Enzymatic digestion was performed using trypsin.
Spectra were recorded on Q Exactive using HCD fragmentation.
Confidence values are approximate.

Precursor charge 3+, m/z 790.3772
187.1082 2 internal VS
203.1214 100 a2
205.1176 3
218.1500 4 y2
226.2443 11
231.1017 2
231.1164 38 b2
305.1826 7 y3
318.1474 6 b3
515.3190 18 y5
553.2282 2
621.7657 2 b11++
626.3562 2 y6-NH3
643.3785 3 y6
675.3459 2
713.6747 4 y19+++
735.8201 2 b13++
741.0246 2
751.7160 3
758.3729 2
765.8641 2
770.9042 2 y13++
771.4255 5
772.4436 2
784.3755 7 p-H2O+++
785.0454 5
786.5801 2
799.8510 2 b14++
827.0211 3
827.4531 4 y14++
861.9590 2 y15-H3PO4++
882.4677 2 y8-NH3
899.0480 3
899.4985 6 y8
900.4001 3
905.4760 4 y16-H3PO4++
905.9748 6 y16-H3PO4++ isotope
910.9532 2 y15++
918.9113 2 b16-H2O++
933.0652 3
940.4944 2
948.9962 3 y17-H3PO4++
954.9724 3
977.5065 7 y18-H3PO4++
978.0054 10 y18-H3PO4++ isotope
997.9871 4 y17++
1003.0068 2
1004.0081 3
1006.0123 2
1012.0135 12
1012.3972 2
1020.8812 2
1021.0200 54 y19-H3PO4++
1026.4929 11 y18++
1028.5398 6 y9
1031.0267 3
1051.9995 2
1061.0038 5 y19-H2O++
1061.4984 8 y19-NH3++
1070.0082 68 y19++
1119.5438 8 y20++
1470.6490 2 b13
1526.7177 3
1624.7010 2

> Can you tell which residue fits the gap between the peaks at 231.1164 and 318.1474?
Here the gap is 87.0310, a match for serine (S) with its residue mass of 87.0320.

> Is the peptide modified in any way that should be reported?
Yes, namely phosphorylation on S7.

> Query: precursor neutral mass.
M = (m/z − 1.00728) × 3 = 2368.110 Da.

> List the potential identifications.
MVSGSSS[+79.9663]LREQVEQQQPLSAK
Confidence in the match: high, 98%